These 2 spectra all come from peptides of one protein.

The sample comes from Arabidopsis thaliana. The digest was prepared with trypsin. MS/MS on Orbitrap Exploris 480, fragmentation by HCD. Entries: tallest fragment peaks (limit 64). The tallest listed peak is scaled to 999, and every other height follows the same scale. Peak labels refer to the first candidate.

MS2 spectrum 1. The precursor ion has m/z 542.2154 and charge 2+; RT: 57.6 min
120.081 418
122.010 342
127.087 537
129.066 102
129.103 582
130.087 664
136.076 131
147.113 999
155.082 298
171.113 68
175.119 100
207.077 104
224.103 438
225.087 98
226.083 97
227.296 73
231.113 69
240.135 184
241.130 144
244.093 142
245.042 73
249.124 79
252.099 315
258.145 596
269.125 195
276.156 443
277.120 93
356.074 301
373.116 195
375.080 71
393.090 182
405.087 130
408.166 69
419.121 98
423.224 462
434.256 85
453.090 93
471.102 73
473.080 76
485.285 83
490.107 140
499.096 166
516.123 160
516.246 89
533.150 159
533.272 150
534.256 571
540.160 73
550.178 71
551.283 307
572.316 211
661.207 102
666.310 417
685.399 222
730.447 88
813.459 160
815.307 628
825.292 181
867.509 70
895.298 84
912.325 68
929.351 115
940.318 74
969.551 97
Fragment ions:
147.113  y1
276.156  y2
423.224  y3
551.283  y4
666.310  y5
815.307  y6
929.351  y7
155.082  b1
269.125  b2
533.150  b4
661.207  b5
129.103  y1-H2O
130.087  y1-NH3
258.145  y2-H2O
533.272  y4-H2O
534.256  y4-NH3
912.325  y7-NH3
252.099  b2-NH3
516.123  b4-NH3
127.087  a1
241.130  a2
244.093  int(DQ)
249.124  int(FE-CO)
277.120  int(FE)
393.090  int(C[Methylthio]DQ)
540.160  int(C[Methylthio]DQF)
120.081  imm F
Candidates, best first:
#1 [Delta:H(2)C(2)]-QNC[Methylthio]DQFEK | fairly high, 90%

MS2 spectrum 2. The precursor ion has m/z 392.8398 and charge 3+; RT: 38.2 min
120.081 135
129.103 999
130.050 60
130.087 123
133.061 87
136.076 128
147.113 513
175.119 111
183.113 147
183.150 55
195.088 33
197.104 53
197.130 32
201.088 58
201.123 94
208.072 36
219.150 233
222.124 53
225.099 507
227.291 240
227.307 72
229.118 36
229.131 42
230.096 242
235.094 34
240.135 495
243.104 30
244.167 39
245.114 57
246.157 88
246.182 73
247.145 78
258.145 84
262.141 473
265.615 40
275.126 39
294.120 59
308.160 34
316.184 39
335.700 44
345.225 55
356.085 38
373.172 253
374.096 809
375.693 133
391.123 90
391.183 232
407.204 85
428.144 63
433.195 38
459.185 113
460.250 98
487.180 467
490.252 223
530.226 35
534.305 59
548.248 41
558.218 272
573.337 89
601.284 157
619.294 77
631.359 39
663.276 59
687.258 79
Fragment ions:
262.141  y2
391.183  y3
490.252  y4
619.294  y5
225.099  b2
374.096  b3
487.180  b4
558.218  b5
687.258  b6
245.114  y2-NH3
373.172  y3-H2O
601.284  y5-H2O
356.085  b3-H2O
197.104  a2
459.185  a4
530.226  a5
Candidates, best first:
#1 SHC[Methylthio]IAEVEKD | high, 99%

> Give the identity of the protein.
Albumin (ALB, P02769, Bos taurus).

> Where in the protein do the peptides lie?
SHCIAEVEKD (310-319), QNCDQFEK (413-420).

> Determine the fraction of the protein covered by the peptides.
3% (18 of 607 residues).